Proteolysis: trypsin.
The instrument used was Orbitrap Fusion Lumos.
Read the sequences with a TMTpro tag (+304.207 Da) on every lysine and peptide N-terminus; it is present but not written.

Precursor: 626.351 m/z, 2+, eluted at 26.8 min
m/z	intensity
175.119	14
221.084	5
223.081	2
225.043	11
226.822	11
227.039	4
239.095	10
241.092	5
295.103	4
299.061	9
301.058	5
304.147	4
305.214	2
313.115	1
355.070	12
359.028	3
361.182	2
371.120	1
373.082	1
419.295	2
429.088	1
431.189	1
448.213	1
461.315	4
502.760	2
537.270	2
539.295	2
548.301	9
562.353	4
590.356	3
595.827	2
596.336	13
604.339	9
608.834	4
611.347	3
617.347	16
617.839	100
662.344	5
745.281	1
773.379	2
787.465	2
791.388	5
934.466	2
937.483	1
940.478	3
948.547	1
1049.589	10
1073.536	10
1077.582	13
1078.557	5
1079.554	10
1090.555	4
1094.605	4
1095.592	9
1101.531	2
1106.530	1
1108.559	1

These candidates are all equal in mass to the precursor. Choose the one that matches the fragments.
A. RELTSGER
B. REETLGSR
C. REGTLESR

Selected: A, RELTSGER. Ion matches (b and y): 10 for A, 7 for B and 7 for C.

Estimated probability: 99%
Peak annotations:
y1	175.12
y3	361.18
y4	448.21
y6	662.34
y7	791.39
b1	461.32
b2	590.36
b6	948.55
b7	1077.58
b7++	539.30
y4-NH3	431.19
y7-H2O	773.38
b4-NH3	787.47
a7	1049.59
parent-H2O++	617.35
parent-NH3++	617.84
tag ion	305.21